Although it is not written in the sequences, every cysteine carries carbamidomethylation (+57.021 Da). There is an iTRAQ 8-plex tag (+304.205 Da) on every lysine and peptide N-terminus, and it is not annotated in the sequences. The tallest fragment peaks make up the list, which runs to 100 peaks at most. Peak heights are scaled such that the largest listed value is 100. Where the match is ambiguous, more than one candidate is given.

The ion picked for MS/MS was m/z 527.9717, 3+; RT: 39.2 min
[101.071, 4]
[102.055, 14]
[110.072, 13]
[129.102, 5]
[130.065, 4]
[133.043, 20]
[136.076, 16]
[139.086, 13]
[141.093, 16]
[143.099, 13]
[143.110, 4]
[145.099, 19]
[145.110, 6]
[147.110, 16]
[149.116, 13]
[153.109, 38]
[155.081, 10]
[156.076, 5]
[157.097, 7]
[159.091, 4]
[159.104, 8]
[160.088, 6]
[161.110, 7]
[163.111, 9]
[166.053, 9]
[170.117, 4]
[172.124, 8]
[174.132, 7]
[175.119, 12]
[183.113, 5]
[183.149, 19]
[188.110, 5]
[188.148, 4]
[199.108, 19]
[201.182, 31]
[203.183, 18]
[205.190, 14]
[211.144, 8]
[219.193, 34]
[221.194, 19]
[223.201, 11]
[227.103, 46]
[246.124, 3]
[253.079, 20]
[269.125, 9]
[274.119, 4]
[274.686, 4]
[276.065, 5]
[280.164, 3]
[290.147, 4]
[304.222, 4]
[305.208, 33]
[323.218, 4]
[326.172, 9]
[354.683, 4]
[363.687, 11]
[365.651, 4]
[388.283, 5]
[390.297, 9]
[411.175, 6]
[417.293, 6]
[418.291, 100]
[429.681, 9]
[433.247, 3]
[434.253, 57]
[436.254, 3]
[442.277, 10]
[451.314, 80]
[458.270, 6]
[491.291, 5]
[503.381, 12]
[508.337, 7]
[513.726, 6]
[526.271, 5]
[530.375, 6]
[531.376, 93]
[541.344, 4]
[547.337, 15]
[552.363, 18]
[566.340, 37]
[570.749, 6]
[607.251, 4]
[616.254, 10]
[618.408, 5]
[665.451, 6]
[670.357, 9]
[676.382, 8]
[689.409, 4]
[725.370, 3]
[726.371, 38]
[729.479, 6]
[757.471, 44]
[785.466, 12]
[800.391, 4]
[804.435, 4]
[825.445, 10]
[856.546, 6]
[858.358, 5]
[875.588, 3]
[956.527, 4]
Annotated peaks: 451.314: y1 +K, 566.340: y2 +D, 726.371: y3 +C, 363.687: y3(2+), 825.445: y4 +V, 526.271: y6(2+) +PE, 418.291: b1 +L, 531.376: b2 +L, 757.471: b4 +PE, 856.546: b5 +V, 354.683: y3-H2O(2+), 390.297: a1, 503.381: a2, 729.479: a4, 102.055: Imm-E, 133.043: Imm-C(cam), 305.208: intact tag
Best match: LLPEVCDK
Certainty: very high
Modifications: only the fixed ones
Molecular formula: C56[13C]14H120N16[15N]2O20S
Monoisotopic mass: 1580.9057 Da
Precursor mass error: -7.9 ppm
Cleavages seen: 6 of 7
Protein match: Putative membrane glycoprotein LIG-1 (C7M84_001429, A0A3R7SXD1)
Protein positions: 160-167

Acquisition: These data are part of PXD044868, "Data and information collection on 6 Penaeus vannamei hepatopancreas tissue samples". Source organism: Penaeus vannamei. Sample details: material: hepatopancreas; treatment: white spot syndrome virus infection; time: 12 h post infection. Enzyme used for proteolysis: trypsin. Instrument of acquisition: Q Exactive HF.